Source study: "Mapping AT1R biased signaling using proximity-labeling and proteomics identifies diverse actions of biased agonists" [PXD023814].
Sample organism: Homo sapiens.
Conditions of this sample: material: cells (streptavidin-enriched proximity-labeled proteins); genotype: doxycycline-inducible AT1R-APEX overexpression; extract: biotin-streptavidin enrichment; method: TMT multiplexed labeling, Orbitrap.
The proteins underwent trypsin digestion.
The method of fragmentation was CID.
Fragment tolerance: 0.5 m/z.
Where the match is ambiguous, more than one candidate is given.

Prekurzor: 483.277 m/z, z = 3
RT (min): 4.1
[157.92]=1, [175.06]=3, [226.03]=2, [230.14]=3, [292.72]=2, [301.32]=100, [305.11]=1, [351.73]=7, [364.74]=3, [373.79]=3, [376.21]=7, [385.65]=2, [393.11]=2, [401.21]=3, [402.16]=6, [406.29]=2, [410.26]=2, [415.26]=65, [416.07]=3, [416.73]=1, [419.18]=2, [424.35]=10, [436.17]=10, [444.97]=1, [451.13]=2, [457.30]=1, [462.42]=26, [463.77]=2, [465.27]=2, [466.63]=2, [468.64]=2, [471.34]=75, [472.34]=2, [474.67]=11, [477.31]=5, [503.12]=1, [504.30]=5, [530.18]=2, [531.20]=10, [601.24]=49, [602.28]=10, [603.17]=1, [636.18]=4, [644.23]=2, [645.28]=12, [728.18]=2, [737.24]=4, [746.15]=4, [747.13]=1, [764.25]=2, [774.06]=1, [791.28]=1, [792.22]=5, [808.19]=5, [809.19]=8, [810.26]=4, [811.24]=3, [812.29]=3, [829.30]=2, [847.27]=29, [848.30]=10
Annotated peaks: y3²⁺ 301.32; y4²⁺ 351.73; b6-H2O²⁺ 364.74; b6²⁺ 373.79; y1 376.21; b7-H2O²⁺ 415.26; b7²⁺ 424.35; b8-H2O²⁺ 463.77; y7²⁺ 474.67; prec-H2O³⁺ 477.31; y2 504.30; y3 601.24; y3 M+1 602.28; b5 645.28; b6 746.15; b6 M+1 747.13; b7-H2O 829.30; b7 847.27; b7 M+1 848.30
Sequence: (tmt)-EAASGTTPQK(tmt) (confident)
Modified residues: a TMT 6/10/11-plex tag on the N-terminus and a TMT 6/10/11-plex tag on K10
Calculated mass: 1446.8084 Da
Intensity explained: 61%
Cleavages seen: 6 of 9
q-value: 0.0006
Taxon: Homo sapiens
Neutral mass: 1446.809 Da
Stretches of unproven order: E1-A3, S4-G5